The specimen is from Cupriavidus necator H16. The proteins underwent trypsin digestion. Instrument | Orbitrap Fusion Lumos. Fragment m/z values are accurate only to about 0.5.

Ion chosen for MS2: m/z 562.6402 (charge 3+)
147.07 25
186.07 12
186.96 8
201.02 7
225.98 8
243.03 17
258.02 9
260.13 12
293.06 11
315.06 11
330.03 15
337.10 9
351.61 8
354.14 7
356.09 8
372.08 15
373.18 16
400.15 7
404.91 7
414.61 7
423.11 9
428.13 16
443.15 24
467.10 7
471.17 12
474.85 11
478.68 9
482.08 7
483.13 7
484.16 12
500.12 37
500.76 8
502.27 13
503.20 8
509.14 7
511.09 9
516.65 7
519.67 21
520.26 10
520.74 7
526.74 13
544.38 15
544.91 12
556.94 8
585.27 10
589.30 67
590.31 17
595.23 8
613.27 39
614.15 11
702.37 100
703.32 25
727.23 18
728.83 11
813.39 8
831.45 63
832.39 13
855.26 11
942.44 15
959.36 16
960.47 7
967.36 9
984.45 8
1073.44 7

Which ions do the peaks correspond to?
m/z 147.07: y1
m/z 260.13: y2
m/z 373.18: y3
m/z 502.27: y4
m/z 589.30: y5
m/z 702.37: y6
m/z 351.61: y6++
m/z 831.45: y7
m/z 959.36: y8
m/z 1073.44: y9
m/z 186.07: b2
m/z 372.08: b4
m/z 443.15: b5
m/z 500.12: b6
m/z 613.27: b7
m/z 727.23: b8
m/z 855.26: b9
m/z 428.13: b9++
m/z 984.45: b10
m/z 813.39: y7-H2O
m/z 942.44: y8-NH3
m/z 471.17: y8-H2O++
m/z 354.14: b4-H2O
m/z 482.08: b6-H2O
m/z 483.13: b6-NH3
m/z 595.23: b7-H2O
m/z 590.31: y5 M+1
m/z 614.15: b7 M+1
m/z 703.32: y6 M+1
m/z 832.39: y7 M+1
m/z 960.47: y8 M+1

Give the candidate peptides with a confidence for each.
GKDAAGLNQELSELLK, very high, 99%

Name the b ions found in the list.
b2, b4, b5, b6, b7, b8, b9 and b10.